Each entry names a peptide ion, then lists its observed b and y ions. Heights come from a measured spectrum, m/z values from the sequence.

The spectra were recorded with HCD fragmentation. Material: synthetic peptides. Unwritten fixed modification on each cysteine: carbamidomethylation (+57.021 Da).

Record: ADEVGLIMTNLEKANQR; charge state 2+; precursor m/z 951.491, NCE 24
175.119;7 y1,
187.071;7 b2,
316.114;17 b3,
415.182;8 b4,
417.220;16 y3,
472.204;17 b5,
488.258;22 y4,
585.288;44 b6,
602.809;8 y10^2,
616.353;24 y5,
659.351;27 y11^2,
698.372;34 b7,
715.893;20 y12^2,
744.404;49 y13^2,
745.395;25 y6,
793.938;33 y14^2,
829.412;10 b8,
858.459;75 y15^2,
930.460;32 b9,
972.522;25 y8,
1073.570;51 y9,
1204.610;100 y10,
1286.630;10 b12,
1317.694;37 y11,
1487.800;28 y13

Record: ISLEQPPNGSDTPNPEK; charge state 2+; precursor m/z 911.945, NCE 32
147.113;2 y1,
201.123;13 b2,
276.155;1 y2,
314.207;4 b3,
373.208;13 y3,
443.250;13 b4,
487.251;1 y4,
571.309;9 b5,
578.267;6 y11^2,
584.304;14 y5,
626.794;70 y12^2,
668.361;2 b6,
685.352;11 y6,
800.378;3 y7,
887.411;3 y8,
944.432;7 y9,
1058.475;5 y10,
1155.528;20 y11,
1239.585;1 b12,
1252.580;100 y12,
1380.639;2 y13

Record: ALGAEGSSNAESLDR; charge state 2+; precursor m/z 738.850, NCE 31
175.119;18 y1,
185.128;22 b2,
242.150;54 b3,
290.146;8 y2,
313.187;15 b4,
403.230;6 y3,
442.230;6 b5,
490.262;28 y4,
499.251;2 b6,
518.239;1 y10^2,
582.760;4 y11^2,
586.283;1 b7,
618.279;2 y12^2,
619.305;20 y5,
646.789;3 y13^2,
673.315;1 b8,
690.342;19 y6,
703.331;3 y14^2,
787.358;3 b9,
804.385;19 y7,
858.395;1 b10,
891.417;37 y8,
978.449;31 y9,
987.438;1 b11,
1035.470;100 y10,
1164.513;52 y11,
1235.550;8 y12,
1292.571;36 y13

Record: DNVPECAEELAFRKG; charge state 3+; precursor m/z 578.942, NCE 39
204.134;10 y2,
230.077;100 b2,
254.156;6 y4^2,
289.674;2 y5^2,
329.146;5 b3,
360.235;7 y3,
507.304;14 y4,
578.341;39 y5,
590.793;5 y10^2,
691.425;22 y6,
703.840;16 y12^2,
820.468;18 y7,
949.510;15 y8,
1020.547;15 y9,
1180.578;20 y10

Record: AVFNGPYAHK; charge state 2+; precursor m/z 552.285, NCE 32
147.113;22 y1,
171.113;61 b2,
284.172;32 y2,
308.166;1 y5^2,
318.181;9 b3,
336.677;4 y6^2,
355.209;14 y3,
393.698;11 y7^2,
432.224;2 b4,
467.233;48 y8^2,
489.246;3 b5,
516.767;5 y9^2,
518.272;4 y4,
615.325;27 y5,
672.346;78 y6,
749.362;1 b7,
786.389;71 y7,
933.458;100 y8,
957.458;3 b9,
1032.526;1 y9

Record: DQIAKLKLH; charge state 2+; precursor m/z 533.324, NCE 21
156.077;100 y1,
244.093;73 b2,
269.161;24 y2,
355.240;5 y6^2,
357.177;32 b3,
397.256;11 y3,
411.782;31 y7^2,
428.214;22 b4,
455.790;3 b8^2,
475.811;70 y8^2,
510.340;26 y4,
638.435;22 y5,
669.393;13 b6,
709.472;64 y6,
797.488;20 b7,
822.556;32 y7,
910.572;59 b8

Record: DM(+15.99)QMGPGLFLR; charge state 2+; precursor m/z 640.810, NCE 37
175.119;30 y1,
263.070;35 b2,
288.203;9 y2,
351.719;3 y6^2,
391.128;24 b3,
435.271;14 y3,
522.169;1 b4,
548.355;3 y4,
605.377;10 y5,
702.430;40 y6,
759.451;100 y7,
890.492;44 y8,
1018.550;30 y9

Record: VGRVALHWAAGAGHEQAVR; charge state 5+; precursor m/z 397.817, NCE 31
157.097;2 b2,
175.119;45 y1,
242.156;3 b5^2,
274.187;16 y2,
289.819;1 y8^3,
301.666;2 y5^2,
307.180;5 b8^3,
313.198;5 b3,
345.224;37 y3,
367.227;44 b7^2,
370.196;54 y6^2,
398.707;54 y7^2,
418.211;2 y12^3,
434.225;32 y8^2,
460.267;25 b8^2,
462.736;98 y9^2,
463.897;13 y13^3,
473.283;65 y4,
483.304;6 b5,
495.785;28 b9^2,
498.254;100 y10^2,
501.592;2 y14^3,
525.271;9 y15^3,
531.304;5 b10^2,
533.773;78 y11^2,
558.294;3 y16^3,
559.815;8 b11^2,
596.388;29 b6,
602.326;94 y5,
604.320;5 b18^3,
626.813;20 y12^2,
629.335;2 y18^3,
733.447;19 b7,
739.385;16 y6,
796.406;27 y7,
867.443;6 y8,
924.465;15 y9,
995.502;9 y10,
1066.539;3 y11